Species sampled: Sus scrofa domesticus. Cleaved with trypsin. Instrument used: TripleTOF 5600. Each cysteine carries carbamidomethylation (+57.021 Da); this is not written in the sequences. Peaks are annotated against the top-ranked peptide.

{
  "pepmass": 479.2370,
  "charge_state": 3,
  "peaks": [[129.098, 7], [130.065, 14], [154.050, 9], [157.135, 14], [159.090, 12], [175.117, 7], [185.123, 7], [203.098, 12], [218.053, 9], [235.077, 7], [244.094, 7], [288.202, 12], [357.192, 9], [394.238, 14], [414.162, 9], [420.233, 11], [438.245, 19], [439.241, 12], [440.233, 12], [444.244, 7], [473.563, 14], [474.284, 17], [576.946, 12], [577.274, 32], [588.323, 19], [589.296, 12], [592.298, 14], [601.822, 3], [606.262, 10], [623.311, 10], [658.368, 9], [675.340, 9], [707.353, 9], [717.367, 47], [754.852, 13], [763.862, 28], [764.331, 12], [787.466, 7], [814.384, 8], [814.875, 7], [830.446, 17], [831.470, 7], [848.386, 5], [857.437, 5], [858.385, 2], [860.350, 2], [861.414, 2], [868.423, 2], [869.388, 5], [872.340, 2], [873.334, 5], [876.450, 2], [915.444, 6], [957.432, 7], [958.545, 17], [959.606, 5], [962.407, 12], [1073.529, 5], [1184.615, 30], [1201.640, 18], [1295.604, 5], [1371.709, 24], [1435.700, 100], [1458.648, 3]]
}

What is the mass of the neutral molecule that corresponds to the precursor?
1434.689 Da [(m/z − 1.00728) × 3].

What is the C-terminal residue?
The residue is arginine (R).

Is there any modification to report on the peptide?
Yes (oxidation on M2).

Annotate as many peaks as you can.
175.12  y1
288.20  y2
474.28  y3
588.32  y4
717.37  y5
830.45  y6
958.55  y7
1201.64  y9
235.08  b2
606.26  b5
848.39  b7
962.41  b8
1184.62  y9-NH3
414.16  b4-CH4SO
473.56  parent-NH3+++
1435.70  parent
159.09  immonium W

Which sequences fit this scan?
SM[+15.9949]QDKLENWLR (confidence 0.99)

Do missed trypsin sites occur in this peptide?
Missed cleavage count: 1; located after K5.

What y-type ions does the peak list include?
y1, y2, y3, y4, y5, y6, y7 and y9.

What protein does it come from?
Mitochondria-eating protein (SPATA18, D5K8A2), residues 16 to 26.

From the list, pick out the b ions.
b2, b5, b7 and b8.